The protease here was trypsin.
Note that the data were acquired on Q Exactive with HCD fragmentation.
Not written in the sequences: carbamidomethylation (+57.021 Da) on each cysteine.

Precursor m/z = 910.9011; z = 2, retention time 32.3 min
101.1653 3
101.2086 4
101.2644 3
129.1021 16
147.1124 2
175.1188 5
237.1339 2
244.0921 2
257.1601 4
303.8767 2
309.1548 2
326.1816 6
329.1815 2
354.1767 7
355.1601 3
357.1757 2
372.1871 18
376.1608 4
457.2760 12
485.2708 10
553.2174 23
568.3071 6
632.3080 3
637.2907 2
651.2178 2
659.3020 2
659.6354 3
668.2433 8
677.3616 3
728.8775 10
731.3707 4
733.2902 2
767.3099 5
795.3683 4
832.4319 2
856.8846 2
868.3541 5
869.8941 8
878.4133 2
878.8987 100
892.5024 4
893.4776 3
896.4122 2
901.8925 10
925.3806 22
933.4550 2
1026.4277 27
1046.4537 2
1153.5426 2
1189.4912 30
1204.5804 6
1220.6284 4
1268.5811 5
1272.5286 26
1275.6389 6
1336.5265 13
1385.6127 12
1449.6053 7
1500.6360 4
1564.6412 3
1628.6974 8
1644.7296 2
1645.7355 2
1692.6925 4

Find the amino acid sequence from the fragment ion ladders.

Converting the precursor at m/z 910.9011 (2+) to neutral mass gives 1819.788 Da.

Series: y; read from: C-terminus; start: water plus a proton (19.018):
y1 175.1188: +156.1010 = R
y(n) 553.2174: +378.0986 = residues not identified by this step
y(n) 668.2433: +115.0259 = D
y(n) 767.3099: +99.0666 = V
y(n) 868.3541: +101.0442 = T
y(n) 925.3806: +57.0265 = G
y(n) 1026.4277: +101.0471 = T
y(n) 1189.4912: +163.0635 = Y
y(n) 1336.5265: +147.0353 = M(+15.99)
y(n) 1449.6053: +113.0788 = L/I
y(n) 1564.6412: +115.0359 = D
y(n) 1692.6925: +128.0513 = a mass that would fit Q, or A + G
Last y ion to whole peptide (MH+): 128.10 = K

b series, reading in from the N-terminus, initial value a proton (1.007):
b(n) 257.1601: +256.1528 = a mass that would fit K + Q
b(n) 372.1871: +115.0270 = D
b(n) 485.2708: +113.0837 = L/I
b(n) 632.3080: +147.0372 = M(+15.99)
b(n) 795.3683: +163.0603 = Y
b(n) 896.4122: +101.0439 = T
b(n) 1153.5426: +257.1304 = a mass that would fit A + W, or E + K, or R + T
b(n) 1268.5811: +115.0385 = D
Taking water and the last b ion from MH+ leaves 534.20 = residues not identified by this step

The steps fix K[128.0513]DLM(+15.99)YTGTVD[378.0986]R, where a mass stands for residues that they leave open. L = Leu or Ile.

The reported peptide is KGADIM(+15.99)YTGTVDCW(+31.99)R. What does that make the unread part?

128.0513 Da is GA, whose residues add up to 128.059.
378.0986 Da is C(+57.02)W(+31.99), whose residues add up to 378.100.
The whole peptide comes to 1819.787 Da, against 1819.788 measured.

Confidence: 0.90
Matched peaks:
  175.1188 y1
  244.0921 internal GAD
  257.1601 b3
  354.1767 b4-H2O
  355.1601 b4-NH3
  357.1757 internal GADI
  372.1871 b4
  376.1608 y2-NH3
  457.2760 a5
  485.2708 b5
  553.2174 y3
  568.3071 b6-CH4SO
  632.3080 b6
  651.2178 y4-NH3
  668.2433 y4
  731.3707 b7-CH4SO
  767.3099 y5
  795.3683 b7
  868.3541 y6
  878.4133 b8-H2O
  878.8987 prec-CH4SO++
  896.4122 b8
  901.8925 prec-H2O++
  925.3806 y7
  1026.4277 y8
  1153.5426 b11
  1189.4912 y9
  1204.5804 b12-CH4SO
  1268.5811 b12
  1272.5286 y10-CH4SO
  1336.5265 y10
  1385.6127 y11-CH4SO
  1449.6053 y11
  1500.6360 y12-CH4SO
  1564.6412 y12
  1628.6974 y14-CH4SO
  1692.6925 y14